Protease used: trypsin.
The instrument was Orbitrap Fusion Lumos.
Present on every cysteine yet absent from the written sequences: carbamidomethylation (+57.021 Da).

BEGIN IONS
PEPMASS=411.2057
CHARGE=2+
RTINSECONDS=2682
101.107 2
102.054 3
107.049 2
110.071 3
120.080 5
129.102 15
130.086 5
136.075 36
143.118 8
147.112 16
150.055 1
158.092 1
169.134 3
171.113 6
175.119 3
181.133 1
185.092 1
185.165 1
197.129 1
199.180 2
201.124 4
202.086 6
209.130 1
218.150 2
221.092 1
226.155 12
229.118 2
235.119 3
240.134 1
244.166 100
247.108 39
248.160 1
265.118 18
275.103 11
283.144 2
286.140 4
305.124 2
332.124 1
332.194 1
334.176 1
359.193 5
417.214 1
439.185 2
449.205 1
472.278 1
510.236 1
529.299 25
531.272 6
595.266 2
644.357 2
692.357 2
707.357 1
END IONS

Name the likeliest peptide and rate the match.
EYGLDPK - 99%

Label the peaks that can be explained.
y1	147.112
y2	244.166
y3	359.193
y4	472.278
y5	529.299
y6	692.357
y1-H2O	129.102
y1-NH3	130.086
y2-H2O	226.155
b2-H2O	275.103
b3-H2O	332.124
a1	102.054
a2	265.118
internal GL-CO	143.118
internal GL	171.113
internal LD-CO	201.124
internal YG	221.092
internal LD	229.118
internal GLD	286.140
internal YGL	334.176
internal YGLD	449.205
immonium K	101.107
immonium Y	136.075

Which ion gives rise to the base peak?
m/z: 244.166 | Ion: y2 | Description: the last 2 residues (PK), charge 1+